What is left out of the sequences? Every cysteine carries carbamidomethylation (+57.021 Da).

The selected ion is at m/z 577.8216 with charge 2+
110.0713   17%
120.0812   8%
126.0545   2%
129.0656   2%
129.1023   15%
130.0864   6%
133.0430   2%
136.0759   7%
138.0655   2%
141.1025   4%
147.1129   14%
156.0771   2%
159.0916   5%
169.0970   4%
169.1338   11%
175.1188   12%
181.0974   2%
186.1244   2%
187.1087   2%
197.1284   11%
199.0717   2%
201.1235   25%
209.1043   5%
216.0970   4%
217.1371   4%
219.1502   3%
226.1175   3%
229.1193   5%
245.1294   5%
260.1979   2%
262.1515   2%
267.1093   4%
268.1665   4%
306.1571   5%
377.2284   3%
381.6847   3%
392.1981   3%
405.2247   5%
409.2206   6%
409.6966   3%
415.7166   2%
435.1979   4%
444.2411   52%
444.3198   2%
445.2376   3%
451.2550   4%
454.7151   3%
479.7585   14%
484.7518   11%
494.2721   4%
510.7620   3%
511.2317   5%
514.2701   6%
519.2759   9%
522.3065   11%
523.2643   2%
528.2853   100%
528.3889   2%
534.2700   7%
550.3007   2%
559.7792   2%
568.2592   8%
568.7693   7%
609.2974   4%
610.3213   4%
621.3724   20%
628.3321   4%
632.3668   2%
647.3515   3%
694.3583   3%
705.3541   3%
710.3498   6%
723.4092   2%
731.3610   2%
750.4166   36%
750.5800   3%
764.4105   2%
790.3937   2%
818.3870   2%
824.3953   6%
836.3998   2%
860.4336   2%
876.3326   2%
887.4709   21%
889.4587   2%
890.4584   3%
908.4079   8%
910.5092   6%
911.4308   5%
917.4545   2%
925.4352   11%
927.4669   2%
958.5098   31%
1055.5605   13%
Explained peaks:
175.1188	y1 +R
262.1515	y2 +S
409.2206	y3 +F
522.3065	y4 +L
621.3724	y5 +V
750.4166	y6 +E
887.4709	y7 +H
444.2411	y7 2+
958.5098	y8 +A
479.7585	y8 2+
1055.5605	y9 +P
528.2853	y9 2+
197.1284	b2 +VP
268.1665	b3 +A
405.2247	b4 +H
534.2700	b5 +E
519.2759	y9-H2O 2+
169.1338	a2
377.2284	a4
141.1025	int. PA-CO
169.0970	int. PA
201.1235	int. EV-CO
209.1043	int. AH
229.1193	int. EV
267.1093	int. HE
306.1571	int. PAH
435.1979	int. PAHE
647.3515	int. PAHEVL
110.0713	imm H
120.0812	imm F
Top candidate: VPAHEVLFSR
How sure: secure
Modified residues: none
Monoisotopic mass: 1153.6244 Da
Precursor error: +3.7 ppm
Intensity explained: 64%
Measured neutral mass: 1153.629 Da
Stretches of unproven order: none

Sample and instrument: Species sampled: Mus musculus. The proteins had been digested by trypsin. Acquisition details: instrument Orbitrap Exploris 480, fragmentation HCD.